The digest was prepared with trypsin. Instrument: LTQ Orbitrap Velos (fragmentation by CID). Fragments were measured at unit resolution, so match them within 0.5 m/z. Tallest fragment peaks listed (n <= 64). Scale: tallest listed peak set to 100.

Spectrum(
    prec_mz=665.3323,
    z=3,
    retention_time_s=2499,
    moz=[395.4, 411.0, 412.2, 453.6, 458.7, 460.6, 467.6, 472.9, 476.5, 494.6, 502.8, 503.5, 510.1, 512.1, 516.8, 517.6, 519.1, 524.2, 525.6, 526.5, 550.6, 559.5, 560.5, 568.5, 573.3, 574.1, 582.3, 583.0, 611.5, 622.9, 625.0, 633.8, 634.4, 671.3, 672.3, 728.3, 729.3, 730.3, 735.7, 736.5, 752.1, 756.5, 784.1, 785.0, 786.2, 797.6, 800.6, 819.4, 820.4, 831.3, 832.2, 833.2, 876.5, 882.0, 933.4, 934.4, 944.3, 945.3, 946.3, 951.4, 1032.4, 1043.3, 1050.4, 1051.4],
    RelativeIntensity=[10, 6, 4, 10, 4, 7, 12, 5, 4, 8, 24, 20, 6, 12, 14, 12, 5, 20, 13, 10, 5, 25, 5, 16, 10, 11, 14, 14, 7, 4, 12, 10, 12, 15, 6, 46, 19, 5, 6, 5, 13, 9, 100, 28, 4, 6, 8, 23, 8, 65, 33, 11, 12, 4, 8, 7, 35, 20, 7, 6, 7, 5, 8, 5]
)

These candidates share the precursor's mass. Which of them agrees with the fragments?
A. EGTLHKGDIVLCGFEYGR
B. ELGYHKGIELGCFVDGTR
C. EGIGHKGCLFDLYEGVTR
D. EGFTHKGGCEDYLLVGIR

A = EGTLHKGDIVLCGFEYGR.

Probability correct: 99%
Peak assignments: 831.3 = y7 | 728.3 = y6 | 944.3 = y8 | 832.2 = y7 isotope | 524.2 = y4 | 945.3 = y8 isotope | 729.3 = y6 isotope | 671.3 = y5 | 516.8 = b10-H2O 2+ | 582.3 = b11 2+ | 625.0 = b12-H2O 2+ | 573.3 = b11-H2O 2+ | 633.8 = b12 2+ | 800.6 = b15 2+ | 797.6 = y14 2+ | 951.4 = b9 | 672.3 = y5 isotope | 882.0 = b16 2+